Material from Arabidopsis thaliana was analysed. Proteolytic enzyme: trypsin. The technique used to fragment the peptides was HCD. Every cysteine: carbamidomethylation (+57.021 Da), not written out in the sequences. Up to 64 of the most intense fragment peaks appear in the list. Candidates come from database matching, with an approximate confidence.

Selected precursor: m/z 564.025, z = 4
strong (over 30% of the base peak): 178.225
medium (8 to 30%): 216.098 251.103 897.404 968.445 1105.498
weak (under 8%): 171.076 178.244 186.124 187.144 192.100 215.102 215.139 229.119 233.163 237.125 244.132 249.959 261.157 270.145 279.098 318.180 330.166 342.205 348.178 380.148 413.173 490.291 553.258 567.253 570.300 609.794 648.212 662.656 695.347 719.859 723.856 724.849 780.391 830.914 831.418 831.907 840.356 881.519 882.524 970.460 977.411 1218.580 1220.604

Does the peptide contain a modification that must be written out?
None to report.

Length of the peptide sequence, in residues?
It has 19 residues.

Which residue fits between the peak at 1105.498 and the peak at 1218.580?
The difference is 113.082, which corresponds to leucine or isoleucine (L/I), residue mass 113.084.

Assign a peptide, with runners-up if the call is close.
TNVDYTIDLLHASDYRDNK [99%]

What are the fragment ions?
216.098 b2 | 244.132 y2-17 | 261.157 y2 | 330.166 TID internal | 342.205 IDL internal | 348.178 y5^2+ | 380.148 DYT internal | 413.173 b4-17 | 553.258 y9^2+ | 609.794 y10^2+ | 695.347 y5 | 723.856 y12^2+ | 780.391 y13^2+ | 830.914 y14^2+ | 831.418 y14^2+ M+1 | 897.404 y7 | 968.445 y8 | 1105.498 y9 | 1218.580 y10

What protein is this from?
Acetyl-CoA carboxylase 1 (ACC1, Q38970), residues 514 to 532; it is shared, with other genes numbering 3.

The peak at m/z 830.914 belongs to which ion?
m/z 830.914 represents y14^2+, namely the last 14 residues (TIDLLHASDYRDNK), charge 2+.

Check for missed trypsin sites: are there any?
The missed-cleavage count is 1, with no cut after R16.

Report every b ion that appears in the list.
b2.